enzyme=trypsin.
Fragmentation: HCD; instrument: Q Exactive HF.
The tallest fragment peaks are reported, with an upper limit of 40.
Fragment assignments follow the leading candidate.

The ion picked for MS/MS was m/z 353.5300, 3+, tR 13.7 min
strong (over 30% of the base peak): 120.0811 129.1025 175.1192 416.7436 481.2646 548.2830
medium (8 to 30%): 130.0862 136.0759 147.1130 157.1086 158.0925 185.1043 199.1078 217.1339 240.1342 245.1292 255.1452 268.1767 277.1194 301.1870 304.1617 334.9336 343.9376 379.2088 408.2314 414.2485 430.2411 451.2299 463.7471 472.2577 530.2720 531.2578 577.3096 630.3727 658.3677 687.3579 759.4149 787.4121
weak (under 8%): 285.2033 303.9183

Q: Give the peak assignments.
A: 120.0811 F immonium; 157.1086 y1-H2O; 158.0925 y1-NH3; 175.1192 y1; 199.1078 a2; 217.1339 internal-PF-CO; 245.1292 internal-PF; 277.1194 internal-FE; 285.2033 internal-KR; 304.1617 y2; 408.2314 y6-NH3²⁺; 414.2485 internal-EKR; 416.7436 y6²⁺; 451.2299 y3; 472.2577 y7-H2O²⁺; 481.2646 y7²⁺; 530.2720 y4-H2O; 531.2578 y4-NH3; 548.2830 y4; 687.3579 y5-NH3

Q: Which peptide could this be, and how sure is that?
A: {"PEKRPFER": 0.99}

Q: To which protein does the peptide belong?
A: Puromycin-sensitive aminopeptidase-like protein (NPEPPSL1, A6NEC2), residues 46 to 53; it is shared, with other genes numbering 1.

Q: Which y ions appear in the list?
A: y1, y2, y3, y4, y6 and y7.

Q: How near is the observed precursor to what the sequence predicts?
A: A theoretical m/z of 353.5296 puts the error at +1.2 ppm.